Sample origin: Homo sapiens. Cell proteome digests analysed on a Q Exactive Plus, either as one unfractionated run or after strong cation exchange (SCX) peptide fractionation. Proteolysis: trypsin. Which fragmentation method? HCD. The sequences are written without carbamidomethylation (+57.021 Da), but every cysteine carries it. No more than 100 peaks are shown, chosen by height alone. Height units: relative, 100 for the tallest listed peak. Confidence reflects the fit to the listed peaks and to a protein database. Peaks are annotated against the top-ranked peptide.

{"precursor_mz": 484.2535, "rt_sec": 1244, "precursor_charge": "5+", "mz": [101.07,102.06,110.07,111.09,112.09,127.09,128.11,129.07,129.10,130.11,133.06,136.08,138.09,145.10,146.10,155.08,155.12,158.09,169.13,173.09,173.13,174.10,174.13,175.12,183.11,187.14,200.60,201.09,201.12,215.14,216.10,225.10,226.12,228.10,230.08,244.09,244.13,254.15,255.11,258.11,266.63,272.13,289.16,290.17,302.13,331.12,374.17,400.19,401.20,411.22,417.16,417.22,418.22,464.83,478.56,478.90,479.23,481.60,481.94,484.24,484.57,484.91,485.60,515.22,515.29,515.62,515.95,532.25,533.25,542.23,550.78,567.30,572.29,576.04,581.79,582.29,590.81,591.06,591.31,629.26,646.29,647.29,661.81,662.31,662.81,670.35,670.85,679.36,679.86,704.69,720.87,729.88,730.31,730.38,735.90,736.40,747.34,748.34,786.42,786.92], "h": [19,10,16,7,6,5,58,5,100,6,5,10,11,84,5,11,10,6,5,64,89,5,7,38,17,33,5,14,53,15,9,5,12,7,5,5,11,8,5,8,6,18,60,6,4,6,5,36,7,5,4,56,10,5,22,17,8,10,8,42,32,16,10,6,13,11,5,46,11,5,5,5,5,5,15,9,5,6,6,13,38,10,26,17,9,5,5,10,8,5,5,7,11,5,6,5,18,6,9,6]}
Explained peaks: 101.07 [imm Q], 102.06 [imm E], 112.09 [imm R-NH3], 158.09 [y(1)-NH3], 173.13 [a(2)], 174.13 [a(2)+i], 175.12 [y(1)], 183.11 [b(2)-H2O], 200.60 [y(3)-NH3(2+)], 201.12 [b(2)], 216.10 [internal GTG], 254.15 [b(3)-H2O], 258.11 [y(4)-NH3(2+)], 266.63 [y(4)(2+)], 272.13 [y(2)-NH3], 289.16 [y(2)], 290.17 [y(2)+i], 302.13 [internal TAE], 331.12 [internal TND], 374.17 [y(6)(2+)], 400.19 [y(3)-NH3], 401.20 [y(3)-NH3+i], 417.16 [internal TAED], 417.22 [y(3)], 418.22 [y(3)+i], 515.22 [y(4)-NH3], 532.25 [y(4)], 533.25 [y(4)+i], 629.26 [y(5)-NH3], 646.29 [y(5)], 647.29 [y(5)+i], 730.31 [y(6)-NH3], 747.34 [y(6)], 748.34 [y(6)+i]
Plausible peptides:
#1 VTAEDKGTGNKNKITITNDQNR (90%)
Elemental formula: C98H169N33O38
Matched intensity: 42%
Protein: Endoplasmic reticulum chaperone BiP (HSPA5, P11021)
Location: 511-532
Taxon: Homo sapiens
Precursor neutral mass: 2416.231 Da